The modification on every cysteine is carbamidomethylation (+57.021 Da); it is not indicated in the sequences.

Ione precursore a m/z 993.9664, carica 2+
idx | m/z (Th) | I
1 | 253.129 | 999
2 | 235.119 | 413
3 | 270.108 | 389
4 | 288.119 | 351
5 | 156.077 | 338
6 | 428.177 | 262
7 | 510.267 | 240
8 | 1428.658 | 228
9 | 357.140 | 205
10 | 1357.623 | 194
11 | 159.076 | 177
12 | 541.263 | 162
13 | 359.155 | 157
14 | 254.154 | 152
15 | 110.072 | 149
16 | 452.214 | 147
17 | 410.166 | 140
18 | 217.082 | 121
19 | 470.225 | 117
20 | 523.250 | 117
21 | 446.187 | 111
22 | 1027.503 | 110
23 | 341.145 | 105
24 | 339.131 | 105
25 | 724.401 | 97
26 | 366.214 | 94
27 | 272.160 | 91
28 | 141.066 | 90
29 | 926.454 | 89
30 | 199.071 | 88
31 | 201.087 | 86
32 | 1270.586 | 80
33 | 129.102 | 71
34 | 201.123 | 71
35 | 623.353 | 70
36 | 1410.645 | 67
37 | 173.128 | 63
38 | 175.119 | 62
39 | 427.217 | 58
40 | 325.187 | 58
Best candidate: ASEASIASNETSDTLGSLPH
Estimated confidence: secure, 99%
Lower-ranked matches: nothing close
Elemental formula: C81H131N23O35
Monoisotopic mass: 1985.9178 Da
Cleavages seen: 15 of 19
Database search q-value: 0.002
Residues whose order the peaks leave open: A1-S2, N9-E10, S12-D13, G16-S17
Ion assignments: 156.077: y_1 | 253.129: y_2 | 366.214: y_3 | 510.267: y_5 | 623.353: y_6 | 724.401: y_7 | 926.454: y_9 | 1027.503: y_10 | 1270.586: y_12 | 1357.623: y_13 | 1428.658: y_14 | 159.076: b_2 | 288.119: b_3 | 359.155: b_4 | 446.187: b_5 | 235.119: y_2-H2O | 1410.645: y_14-H2O | 141.066: b_2-H2O | 270.108: b_3-H2O | 341.145: b_4-H2O | 428.177: b_5-H2O | 541.263: b_6-H2O | 173.128: SI-CO internal | 199.071: SE-H2O internal | 201.087: EA internal | 201.123: SI internal | 217.082: SE internal | 272.160: ASI internal | 110.072: imm(H)

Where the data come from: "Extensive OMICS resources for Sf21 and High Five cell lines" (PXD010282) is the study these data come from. The study covers Spodoptera frugiperda and Trichoplusia ni. The digestion used trypsin. Fragment m/z values are singly charged equivalents where a charge could be assigned, and as recorded otherwise.